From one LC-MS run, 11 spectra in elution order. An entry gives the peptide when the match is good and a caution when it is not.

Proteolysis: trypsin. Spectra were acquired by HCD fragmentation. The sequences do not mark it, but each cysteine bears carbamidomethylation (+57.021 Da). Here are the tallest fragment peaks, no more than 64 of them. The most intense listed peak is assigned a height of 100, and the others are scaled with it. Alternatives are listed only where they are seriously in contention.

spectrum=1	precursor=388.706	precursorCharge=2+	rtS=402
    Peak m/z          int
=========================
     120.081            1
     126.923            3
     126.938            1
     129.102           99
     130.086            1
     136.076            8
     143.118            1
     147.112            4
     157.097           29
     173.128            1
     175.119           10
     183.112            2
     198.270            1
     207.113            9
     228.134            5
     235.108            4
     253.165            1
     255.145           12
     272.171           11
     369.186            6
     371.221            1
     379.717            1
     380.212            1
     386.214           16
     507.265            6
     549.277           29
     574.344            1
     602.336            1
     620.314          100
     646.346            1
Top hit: GVAYNPR
Assignment confidence: 0.90
Marked peaks: 129.102 [a2], 136.076 [imm. Y], 157.097 [b2], 175.119 [y1], 207.113 [internal AY-28], 228.134 [b3], 235.108 [internal AY], 255.145 [y2-17], 272.171 [y2], 369.186 [y3-17], 386.214 [y3], 549.277 [y4], 620.314 [y5]

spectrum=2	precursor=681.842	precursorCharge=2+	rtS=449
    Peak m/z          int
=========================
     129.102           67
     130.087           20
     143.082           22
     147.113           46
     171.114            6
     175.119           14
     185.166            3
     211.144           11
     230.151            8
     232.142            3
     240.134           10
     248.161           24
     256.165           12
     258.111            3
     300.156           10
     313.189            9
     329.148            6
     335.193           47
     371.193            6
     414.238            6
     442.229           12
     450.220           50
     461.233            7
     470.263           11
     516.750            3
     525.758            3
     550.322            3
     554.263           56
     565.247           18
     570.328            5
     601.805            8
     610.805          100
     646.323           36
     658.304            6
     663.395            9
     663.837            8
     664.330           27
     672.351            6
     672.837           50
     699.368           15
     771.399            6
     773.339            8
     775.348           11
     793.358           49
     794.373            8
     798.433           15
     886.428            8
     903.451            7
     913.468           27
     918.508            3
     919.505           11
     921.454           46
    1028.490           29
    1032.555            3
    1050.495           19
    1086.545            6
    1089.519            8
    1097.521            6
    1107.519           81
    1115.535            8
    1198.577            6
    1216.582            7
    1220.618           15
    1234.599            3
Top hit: AAKEADLDDVSTK
Assignment confidence: 0.60
Next best: AAKEADLDVDSTK - 0.10
Marked peaks (first sequence): 129.102 [y1-18], 130.087 [y1-17], 143.082 [b2], 147.113 [y1], 230.151 [y2-18], 248.161 [y2], 300.156 [internal ADL], 335.193 [y3], 601.805 [y11-18(2+)], 610.805 [y11(2+)], 646.323 [y12(2+)], 672.837 [prec-18(2+)], 699.368 [b7], 1028.490 [b10], 1097.521 [b11-18], 1216.582 [b12]

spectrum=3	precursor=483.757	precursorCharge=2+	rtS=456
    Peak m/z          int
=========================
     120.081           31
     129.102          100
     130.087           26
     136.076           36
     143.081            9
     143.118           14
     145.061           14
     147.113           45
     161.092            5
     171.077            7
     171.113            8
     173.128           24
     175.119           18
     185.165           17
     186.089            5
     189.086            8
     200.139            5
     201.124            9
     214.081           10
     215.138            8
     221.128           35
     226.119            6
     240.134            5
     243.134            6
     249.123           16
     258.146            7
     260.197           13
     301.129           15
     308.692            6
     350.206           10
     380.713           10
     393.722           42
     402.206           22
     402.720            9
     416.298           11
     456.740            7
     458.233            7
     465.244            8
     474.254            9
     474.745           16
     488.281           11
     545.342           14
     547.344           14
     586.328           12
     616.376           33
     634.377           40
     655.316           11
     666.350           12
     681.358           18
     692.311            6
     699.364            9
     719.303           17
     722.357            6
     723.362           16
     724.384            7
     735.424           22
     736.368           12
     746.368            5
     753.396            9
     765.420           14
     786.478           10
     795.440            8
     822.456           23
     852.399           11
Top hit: GSSTSTSVLK
Assignment confidence: 0.95
Marked peaks: 129.102 [y1-18], 130.087 [y1-17], 145.061 [b2], 147.113 [y1], 214.081 [b3-18], 260.197 [y2], 547.344 [y5], 634.377 [y6], 735.424 [y7], 822.456 [y8]

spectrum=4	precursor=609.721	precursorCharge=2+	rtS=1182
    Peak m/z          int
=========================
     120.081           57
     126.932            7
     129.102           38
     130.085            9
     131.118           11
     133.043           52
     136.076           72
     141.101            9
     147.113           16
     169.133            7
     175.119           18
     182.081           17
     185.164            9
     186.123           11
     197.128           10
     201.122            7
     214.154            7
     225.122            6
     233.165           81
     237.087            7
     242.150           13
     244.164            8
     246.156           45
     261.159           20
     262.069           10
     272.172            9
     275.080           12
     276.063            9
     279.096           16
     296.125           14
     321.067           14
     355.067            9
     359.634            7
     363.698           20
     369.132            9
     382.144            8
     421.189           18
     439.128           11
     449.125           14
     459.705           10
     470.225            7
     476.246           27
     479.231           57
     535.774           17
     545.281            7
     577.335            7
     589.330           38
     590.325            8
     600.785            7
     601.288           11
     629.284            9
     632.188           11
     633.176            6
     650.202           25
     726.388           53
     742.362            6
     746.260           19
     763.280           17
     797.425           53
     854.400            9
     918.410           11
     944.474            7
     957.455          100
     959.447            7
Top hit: CCQSNLCNY
Assignment confidence: 0.95
Marked peaks: 133.043 [a1], 136.076 [imm. Y], 182.081 [y1], 279.096 [y2-17], 296.125 [y2], 321.067 [b2], 439.128 [y3-17], 449.125 [b3], 632.188 [b5-18], 633.176 [b5-17], 650.202 [b5], 746.260 [b6-17], 763.280 [b6]

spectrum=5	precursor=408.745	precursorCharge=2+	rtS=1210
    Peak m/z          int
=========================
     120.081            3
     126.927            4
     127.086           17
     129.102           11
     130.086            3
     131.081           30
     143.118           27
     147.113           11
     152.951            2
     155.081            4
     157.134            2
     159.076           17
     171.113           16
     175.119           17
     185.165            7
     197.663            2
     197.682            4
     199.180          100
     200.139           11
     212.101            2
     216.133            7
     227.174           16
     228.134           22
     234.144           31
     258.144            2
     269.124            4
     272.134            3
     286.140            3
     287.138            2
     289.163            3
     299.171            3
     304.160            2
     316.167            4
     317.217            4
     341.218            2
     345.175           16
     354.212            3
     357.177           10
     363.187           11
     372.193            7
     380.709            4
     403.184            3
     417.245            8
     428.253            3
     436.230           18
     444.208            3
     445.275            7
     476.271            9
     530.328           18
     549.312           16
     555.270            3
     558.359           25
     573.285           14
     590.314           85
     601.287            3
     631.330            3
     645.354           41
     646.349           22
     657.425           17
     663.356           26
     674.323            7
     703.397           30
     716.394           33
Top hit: LINLESK
Assignment confidence: 0.95
Marked peaks: 129.102 [y1-18], 130.086 [y1-17], 147.113 [y1], 199.180 [a2], 216.133 [y2-18], 227.174 [b2], 234.144 [y2], 341.218 [b3], 345.175 [y3-18], 357.177 [internal NLE], 363.187 [y3], 444.208 [internal NLES], 476.271 [y4], 573.285 [y5-17], 590.314 [y5], 703.397 [y6]
Likely co-fragmented peptide: GPNLFNR (2+, m/z 409.22): 155.081 [b2], 175.119 [y1], 269.124 [b3], 289.163 [y2], 436.230 [y3], 549.312 [y4], 663.356 [y5]

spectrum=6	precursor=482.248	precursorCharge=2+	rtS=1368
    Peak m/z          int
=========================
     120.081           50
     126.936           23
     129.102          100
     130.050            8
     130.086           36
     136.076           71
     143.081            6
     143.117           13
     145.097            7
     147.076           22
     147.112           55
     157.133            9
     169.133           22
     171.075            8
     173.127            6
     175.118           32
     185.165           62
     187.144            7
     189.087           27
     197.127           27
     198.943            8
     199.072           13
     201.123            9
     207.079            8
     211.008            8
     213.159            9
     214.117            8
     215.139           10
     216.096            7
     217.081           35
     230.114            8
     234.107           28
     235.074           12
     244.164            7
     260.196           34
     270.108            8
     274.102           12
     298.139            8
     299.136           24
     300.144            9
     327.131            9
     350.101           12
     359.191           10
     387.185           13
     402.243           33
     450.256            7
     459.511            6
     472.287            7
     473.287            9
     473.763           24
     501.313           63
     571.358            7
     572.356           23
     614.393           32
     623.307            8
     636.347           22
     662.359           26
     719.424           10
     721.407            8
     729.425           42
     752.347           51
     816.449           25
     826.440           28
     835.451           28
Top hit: M[+15.9949]SDIVNLR
Assignment confidence: 0.85
Marked peaks: 171.075 [b2-64], 175.118 [y1], 207.079 [a2], 235.074 [b2], 350.101 [b3], 402.243 [y3], 501.313 [y4], 614.393 [y5], 729.425 [y6], 816.449 [y7]

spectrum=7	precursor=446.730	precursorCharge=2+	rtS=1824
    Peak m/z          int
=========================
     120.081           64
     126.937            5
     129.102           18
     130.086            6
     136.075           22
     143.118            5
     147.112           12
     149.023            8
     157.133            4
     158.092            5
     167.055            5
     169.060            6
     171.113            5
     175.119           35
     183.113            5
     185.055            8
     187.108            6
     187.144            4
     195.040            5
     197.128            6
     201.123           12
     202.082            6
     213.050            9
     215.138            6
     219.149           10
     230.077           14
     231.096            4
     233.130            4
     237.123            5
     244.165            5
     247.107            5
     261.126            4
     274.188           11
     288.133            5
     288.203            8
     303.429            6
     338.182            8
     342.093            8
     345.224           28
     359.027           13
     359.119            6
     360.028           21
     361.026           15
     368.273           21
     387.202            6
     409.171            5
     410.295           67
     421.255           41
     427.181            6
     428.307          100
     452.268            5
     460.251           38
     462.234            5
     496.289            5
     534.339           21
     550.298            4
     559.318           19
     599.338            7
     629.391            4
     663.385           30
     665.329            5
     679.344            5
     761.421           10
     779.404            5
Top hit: DNELFVR
Assignment confidence: 0.80
Marked peaks: 120.081 [imm. F], 158.092 [y1-17], 175.119 [y1], 202.082 [a2], 213.050 [b2-17], 230.077 [b2], 274.188 [y2], 342.093 [b3-17], 359.119 [b3], 421.255 [y3], 534.339 [y4], 663.385 [y5]

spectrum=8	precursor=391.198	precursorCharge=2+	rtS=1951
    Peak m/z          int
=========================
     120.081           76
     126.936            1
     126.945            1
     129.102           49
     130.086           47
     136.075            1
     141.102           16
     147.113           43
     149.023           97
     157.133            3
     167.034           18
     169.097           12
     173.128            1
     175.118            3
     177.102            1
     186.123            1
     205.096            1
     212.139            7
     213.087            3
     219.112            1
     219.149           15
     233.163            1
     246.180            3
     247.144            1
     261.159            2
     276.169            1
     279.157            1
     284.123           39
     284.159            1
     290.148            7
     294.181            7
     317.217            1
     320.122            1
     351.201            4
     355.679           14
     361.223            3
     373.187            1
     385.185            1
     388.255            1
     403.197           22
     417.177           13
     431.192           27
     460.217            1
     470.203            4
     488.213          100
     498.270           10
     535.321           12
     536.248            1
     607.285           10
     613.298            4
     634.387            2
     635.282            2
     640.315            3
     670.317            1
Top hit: APDFFGK
Assignment confidence: 0.50
Next best: APDFGFK - 0.05
Marked peaks (first sequence): 120.081 [imm. F], 129.102 [y1-18], 130.086 [y1-17], 141.102 [a2], 147.113 [y1], 169.097 [b2], 177.102 [internal FG-28], 186.123 [y2-18], 205.096 [internal FG], 213.087 [internal PD], 284.123 [b3], 351.201 [y3], 355.679 [y6(2+)], 403.197 [a4], 431.192 [b4], 498.270 [y4], 607.285 [a6], 613.298 [y5], 635.282 [b6]

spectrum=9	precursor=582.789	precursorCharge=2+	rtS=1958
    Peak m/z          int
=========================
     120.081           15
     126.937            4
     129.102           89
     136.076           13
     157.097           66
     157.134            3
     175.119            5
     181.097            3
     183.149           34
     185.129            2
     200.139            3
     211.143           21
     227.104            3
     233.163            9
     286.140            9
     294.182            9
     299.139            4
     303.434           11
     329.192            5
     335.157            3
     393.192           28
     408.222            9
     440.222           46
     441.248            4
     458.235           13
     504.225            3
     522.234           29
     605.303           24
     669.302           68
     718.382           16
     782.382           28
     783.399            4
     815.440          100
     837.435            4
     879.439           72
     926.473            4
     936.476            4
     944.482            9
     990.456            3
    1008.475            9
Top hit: GVEPLFEAM[+15.9949]R
Assignment confidence: 0.98
Marked peaks: 120.081 [imm. F], 129.102 [a2], 157.097 [b2], 175.119 [y1], 183.149 [internal PL-28], 211.143 [internal PL], 227.104 [internal EP], 286.140 [b3], 329.192 [y3-64], 335.157 [y5(2+)], 393.192 [y3], 408.222 [y7-64(2+)], 440.222 [y7(2+)], 458.235 [y4-64], 504.225 [y4-18], 522.234 [y4], 605.303 [y5-64], 669.302 [y5], 782.382 [y6], 815.440 [y7-64], 879.439 [y7], 944.482 [y8-64], 990.456 [b9], 1008.475 [y8]

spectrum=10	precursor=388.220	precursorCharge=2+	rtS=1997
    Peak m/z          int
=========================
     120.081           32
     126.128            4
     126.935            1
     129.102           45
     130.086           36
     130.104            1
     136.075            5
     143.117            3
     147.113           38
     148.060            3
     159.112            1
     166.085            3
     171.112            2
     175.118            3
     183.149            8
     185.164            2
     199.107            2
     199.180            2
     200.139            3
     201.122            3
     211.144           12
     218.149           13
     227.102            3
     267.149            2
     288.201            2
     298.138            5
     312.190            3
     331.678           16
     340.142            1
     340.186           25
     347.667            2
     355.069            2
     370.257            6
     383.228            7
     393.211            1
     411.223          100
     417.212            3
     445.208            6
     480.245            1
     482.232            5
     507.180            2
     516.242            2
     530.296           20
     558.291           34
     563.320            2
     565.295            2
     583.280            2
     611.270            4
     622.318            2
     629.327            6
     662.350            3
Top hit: no reliable match

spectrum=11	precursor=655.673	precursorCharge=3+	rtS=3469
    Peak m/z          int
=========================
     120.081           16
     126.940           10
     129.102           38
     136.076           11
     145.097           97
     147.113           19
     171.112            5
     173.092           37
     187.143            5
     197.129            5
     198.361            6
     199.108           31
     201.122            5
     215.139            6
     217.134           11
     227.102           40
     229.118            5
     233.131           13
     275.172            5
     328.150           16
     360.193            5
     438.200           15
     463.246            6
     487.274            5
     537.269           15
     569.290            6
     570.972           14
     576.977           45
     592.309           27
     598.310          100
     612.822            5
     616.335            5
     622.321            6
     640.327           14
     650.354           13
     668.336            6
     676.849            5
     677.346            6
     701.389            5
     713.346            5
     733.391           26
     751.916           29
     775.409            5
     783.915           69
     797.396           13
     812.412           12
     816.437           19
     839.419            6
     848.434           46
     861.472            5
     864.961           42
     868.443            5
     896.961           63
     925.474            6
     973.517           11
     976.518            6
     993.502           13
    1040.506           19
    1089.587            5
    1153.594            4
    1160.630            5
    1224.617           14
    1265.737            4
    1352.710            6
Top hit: TAPETLKAIDKM[+15.9949]IDM[+15.9949]GAK
Assignment confidence: 0.90
Marked peaks: 129.102 [y1-18], 145.097 [a2], 147.113 [y1], 173.092 [b2], 201.122 [y2-17], 275.172 [y3], 328.150 [internal PET], 598.310 [y16(3+)], 668.336 [y12-17(2+)], 676.849 [y12(2+)], 677.346 [y12(2+) M+1], 701.389 [y13-64(2+)], 733.391 [y13(2+)], 751.916 [y14-64(2+)], 775.409 [y14-17(2+)], 783.915 [y14(2+)], 816.437 [y15-64(2+)], 848.434 [y15(2+)], 864.961 [y16-64(2+)], 896.961 [y16(2+)]